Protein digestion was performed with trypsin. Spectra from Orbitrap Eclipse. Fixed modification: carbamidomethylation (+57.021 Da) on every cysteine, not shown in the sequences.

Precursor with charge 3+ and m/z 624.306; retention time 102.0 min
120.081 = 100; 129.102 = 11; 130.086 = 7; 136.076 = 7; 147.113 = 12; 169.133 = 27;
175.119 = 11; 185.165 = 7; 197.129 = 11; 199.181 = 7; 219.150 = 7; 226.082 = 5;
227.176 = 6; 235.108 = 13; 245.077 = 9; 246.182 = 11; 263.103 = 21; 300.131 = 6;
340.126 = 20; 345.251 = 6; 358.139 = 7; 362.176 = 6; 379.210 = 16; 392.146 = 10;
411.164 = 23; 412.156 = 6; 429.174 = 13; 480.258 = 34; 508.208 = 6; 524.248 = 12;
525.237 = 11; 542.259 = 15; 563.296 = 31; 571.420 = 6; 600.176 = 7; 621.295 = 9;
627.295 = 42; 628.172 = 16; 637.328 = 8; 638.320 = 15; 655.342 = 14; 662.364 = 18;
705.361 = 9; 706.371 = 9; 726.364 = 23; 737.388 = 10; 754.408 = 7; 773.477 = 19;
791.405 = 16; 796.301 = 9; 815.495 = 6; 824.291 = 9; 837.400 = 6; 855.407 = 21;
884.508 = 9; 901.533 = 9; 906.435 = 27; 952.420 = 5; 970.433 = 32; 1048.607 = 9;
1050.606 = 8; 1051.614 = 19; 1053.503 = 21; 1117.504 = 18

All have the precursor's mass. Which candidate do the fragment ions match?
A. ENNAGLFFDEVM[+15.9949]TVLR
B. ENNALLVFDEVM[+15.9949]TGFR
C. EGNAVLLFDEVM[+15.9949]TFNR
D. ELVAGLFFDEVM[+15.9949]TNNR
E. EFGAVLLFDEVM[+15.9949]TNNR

B.

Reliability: very high, 99%
Fragment ions:
* 175.119 = y1
* 379.210 = y3
* 480.258 = y4
* 627.295 = y5
* 726.364 = y6
* 855.407 = y7
* 970.433 = y8
* 1117.504 = y9
* 358.139 = b3
* 429.174 = b4
* 542.259 = b5
* 655.342 = b6
* 754.408 = b7
* 563.296 = y5-CH4SO
* 662.364 = y6-CH4SO
* 791.405 = y7-CH4SO
* 837.400 = y7-H2O
* 906.435 = y8-CH4SO
* 952.420 = y8-H2O
* 1053.503 = y9-CH4SO
* 226.082 = b2-H2O
* 340.126 = b3-H2O
* 411.164 = b4-H2O
* 524.248 = b5-H2O
* 525.237 = b5-NH3
* 637.328 = b6-H2O
* 638.320 = b6-NH3
* 737.388 = b7-NH3
* 199.181 = internal LL-CO
* 227.176 = internal LL
* 235.108 = internal FD-CO
* 245.077 = internal DE
* 263.103 = internal FD
* 300.131 = internal NNA
* 362.176 = internal VFD
* 392.146 = internal FDE
* 120.081 = immonium F